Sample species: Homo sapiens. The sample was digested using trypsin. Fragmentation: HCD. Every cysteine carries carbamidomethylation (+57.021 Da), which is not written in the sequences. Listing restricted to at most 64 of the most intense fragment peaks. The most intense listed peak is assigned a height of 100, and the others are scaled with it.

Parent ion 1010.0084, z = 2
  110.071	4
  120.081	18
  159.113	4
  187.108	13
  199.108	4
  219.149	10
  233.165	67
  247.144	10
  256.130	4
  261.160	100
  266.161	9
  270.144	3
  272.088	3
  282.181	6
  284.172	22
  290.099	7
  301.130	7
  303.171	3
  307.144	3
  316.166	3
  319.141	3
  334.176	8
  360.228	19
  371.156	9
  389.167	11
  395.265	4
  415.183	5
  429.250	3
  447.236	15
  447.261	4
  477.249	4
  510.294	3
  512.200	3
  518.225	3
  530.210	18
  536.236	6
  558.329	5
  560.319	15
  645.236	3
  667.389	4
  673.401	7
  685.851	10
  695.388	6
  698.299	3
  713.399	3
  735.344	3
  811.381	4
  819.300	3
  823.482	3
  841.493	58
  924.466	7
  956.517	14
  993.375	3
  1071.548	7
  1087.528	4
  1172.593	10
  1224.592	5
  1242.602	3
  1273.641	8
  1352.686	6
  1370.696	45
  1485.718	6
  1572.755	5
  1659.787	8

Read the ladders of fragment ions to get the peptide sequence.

For the precursor at m/z 1010.0084 in charge state 2+, the neutral mass is 2018.002 Da.

Starting from water plus a proton (19.018), the y series reads from the C-terminus:
y2 284.172: +265.154 = perhaps H + K (order unknown)
y3 447.236: +163.064 = Y
y4 560.319: +113.083 = L/I
y5 673.401: +113.082 = L/I
y7 841.493: +168.092 = perhaps A + P (order unknown)
y8 956.517: +115.024 = D
y9 1071.548: +115.031 = D
y10 1172.593: +101.045 = T
y11 1273.641: +101.048 = T
y12 1370.696: +97.055 = P
y13 1485.718: +115.022 = D
y15 1659.787: +174.069 = tentatively S + S
MH+ exceeds the last y ion by 359.22, corresponding to residues left unassigned

b series, read from the N-terminus, starting from a proton (1.007):
b2 261.160: +260.153 = perhaps F + L/I (order unknown)
b3 360.228: +99.068 = V
b4 447.261: +87.033 = S

The complement of y 1485.718 lies 87.04 from b 447.261: S

What the steps support is <gap 260.153>VSSDPTTDD<gap 168.092>LLY<gap 265.154>; they leave the rest open. Any L could be I.

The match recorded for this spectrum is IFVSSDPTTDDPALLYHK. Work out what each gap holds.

The gap of 260.153 is IF, calculated 260.152.
The gap of 168.092 is PA, calculated 168.090.
The gap of 265.154 is HK, calculated 265.154.
Calculated mass 2018.000 Da; observed 2018.002 Da.

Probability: 99%
Marked peaks: immonium H = 110.071 | immonium F = 120.081 | int(VS-CO) = 159.113 | int(VS) = 187.108 | int(PT) = 199.108 | int(FV-CO) = 219.149 | a2 = 233.165 | int(FV) = 247.144 | b2 = 261.160 | y2-H2O = 266.161 | int(SSD-H2O) = 272.088 | int(PAL) = 282.181 | y2 = 284.172 | int(SSD) = 290.099 | int(YH) = 301.130 | int(FVS-H2O) = 316.166 | int(FVS) = 334.176 | b3 = 360.228 | int(VSSD) = 389.167 | int(PALL) = 395.265 | int(DPTT) = 415.183 | b4-H2O = 429.250 | y3 = 447.236 | b4 = 447.261 | int(PTTDD) = 530.210 | int(PALLY) = 558.329 | y4 = 560.319 | y5 = 673.401 | y12 2+ = 685.851 | int(PALLYH) = 695.388 | y7 = 841.493 | y8 = 956.517 | y9 = 1071.548 | y10 = 1172.593 | y11 = 1273.641 | y12-H2O = 1352.686 | y12 = 1370.696 | y13 = 1485.718 | y15 = 1659.787